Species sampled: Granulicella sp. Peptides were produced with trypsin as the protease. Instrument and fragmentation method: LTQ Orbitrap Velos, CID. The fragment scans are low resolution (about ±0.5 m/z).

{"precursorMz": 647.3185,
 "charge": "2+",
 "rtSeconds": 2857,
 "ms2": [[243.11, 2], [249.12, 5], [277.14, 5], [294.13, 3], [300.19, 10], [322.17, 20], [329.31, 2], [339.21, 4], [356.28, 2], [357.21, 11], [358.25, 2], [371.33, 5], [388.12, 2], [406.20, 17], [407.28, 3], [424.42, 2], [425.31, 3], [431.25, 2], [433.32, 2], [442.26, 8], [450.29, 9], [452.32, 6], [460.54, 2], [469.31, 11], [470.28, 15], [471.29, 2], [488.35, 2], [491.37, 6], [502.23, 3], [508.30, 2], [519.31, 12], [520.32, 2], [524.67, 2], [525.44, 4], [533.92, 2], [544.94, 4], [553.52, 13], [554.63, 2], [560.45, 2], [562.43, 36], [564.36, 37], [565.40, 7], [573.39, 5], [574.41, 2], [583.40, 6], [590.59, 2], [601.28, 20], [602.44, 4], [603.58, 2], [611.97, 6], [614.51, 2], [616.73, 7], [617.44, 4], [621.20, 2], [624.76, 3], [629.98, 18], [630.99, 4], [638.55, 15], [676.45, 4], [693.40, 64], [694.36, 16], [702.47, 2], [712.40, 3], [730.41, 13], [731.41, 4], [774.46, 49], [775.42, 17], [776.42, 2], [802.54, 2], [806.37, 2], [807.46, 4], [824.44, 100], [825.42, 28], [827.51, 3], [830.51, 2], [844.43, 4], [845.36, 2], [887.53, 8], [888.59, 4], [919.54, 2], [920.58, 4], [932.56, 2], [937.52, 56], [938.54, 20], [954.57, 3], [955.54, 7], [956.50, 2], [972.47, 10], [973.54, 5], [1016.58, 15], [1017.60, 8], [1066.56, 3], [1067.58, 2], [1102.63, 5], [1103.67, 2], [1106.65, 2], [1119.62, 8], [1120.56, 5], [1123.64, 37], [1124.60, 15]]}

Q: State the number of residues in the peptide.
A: It has 11 residues.

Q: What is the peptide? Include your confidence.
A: AVGELMENQFR (secure, 99%)

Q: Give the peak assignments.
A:
- y2, 322.17
- y3, 450.29
- y4, 564.36
- y5, 693.40
- y6, 824.44
- y7, 937.52
- y7(2+), 469.31
- y8, 1066.56
- y9, 1123.64
- y9(2+), 562.43
- b4, 357.21
- b5, 470.28
- b6, 601.28
- b7, 730.41
- b8, 844.43
- b9, 972.47
- b10, 1119.62
- y5-NH3, 676.45
- y6-H2O, 806.37
- y6-NH3, 807.46
- y7-NH3, 920.58
- y9-NH3, 1106.65
- y9-H2O(2+), 553.52
- b4-H2O, 339.21
- b5-H2O, 452.32
- b6-H2O, 583.40
- b7-H2O, 712.40
- b8-NH3, 827.51
- b9-H2O, 954.57
- b9-NH3, 955.54
- b10-NH3, 1102.63
- a4, 329.31
- a6, 573.39
- precursor-H2O(2+), 638.55
- b4 M+1, 358.25
- b5 M+1, 471.29
- y4 M+1, 565.40
- b6 M+1, 602.44
- y5 M+1, 694.36
- b7 M+1, 731.41
- y6 M+1, 825.42
- b8 M+1, 845.36
- y7 M+1, 938.54
- b9-NH3 M+1, 956.50
- b9 M+1, 973.54
- y8 M+1, 1067.58
- b10-NH3 M+1, 1103.67
- b10 M+1, 1120.56
- y9 M+1, 1124.60

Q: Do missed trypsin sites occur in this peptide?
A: It has none.

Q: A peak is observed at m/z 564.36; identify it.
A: At m/z 564.36 the ion is y4, which denotes the last 4 residues (NQFR), charge 1+.

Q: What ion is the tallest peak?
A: m/z 824.44 is y6: the last 6 residues (MENQFR), charge 1+.

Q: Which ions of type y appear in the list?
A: y2, y3, y4, y5, y6, y7, y8 and y9.